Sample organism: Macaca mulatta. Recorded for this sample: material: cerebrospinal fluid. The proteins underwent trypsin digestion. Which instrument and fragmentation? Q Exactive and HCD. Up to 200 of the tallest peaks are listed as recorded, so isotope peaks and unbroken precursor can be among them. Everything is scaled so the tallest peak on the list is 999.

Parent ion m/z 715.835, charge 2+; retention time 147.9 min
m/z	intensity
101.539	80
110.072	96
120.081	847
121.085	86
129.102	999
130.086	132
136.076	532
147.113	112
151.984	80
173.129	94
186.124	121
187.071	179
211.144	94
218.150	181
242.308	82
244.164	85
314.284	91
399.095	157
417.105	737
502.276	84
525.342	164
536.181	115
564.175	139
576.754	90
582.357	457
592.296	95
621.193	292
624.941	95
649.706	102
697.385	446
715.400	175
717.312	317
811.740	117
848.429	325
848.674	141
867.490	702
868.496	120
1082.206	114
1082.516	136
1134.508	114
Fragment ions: 120.081 (imm(F)), 121.085 (imm(F) 13C), 129.102 (y1-H2O), 130.086 (y1-NH3), 147.113 (y1), 187.071 (EG internal), 211.144 (PI internal), 218.150 (y2), 399.095 (b4-H2O), 417.105 (b4), 525.342 (y5), 536.181 (a5), 564.175 (b5), 582.357 (y6), 592.296 (y12-NH3++), 621.193 (b6), 697.385 (y7), 867.490 (y9), 868.496 (y9 13C)
Putative peptide: C[Pyro-carbamidomethyl]SEGFGIDGPPIAK
Assignment confidence: favoured
Close rivals: n/a
Observed mass: 1429.655 Da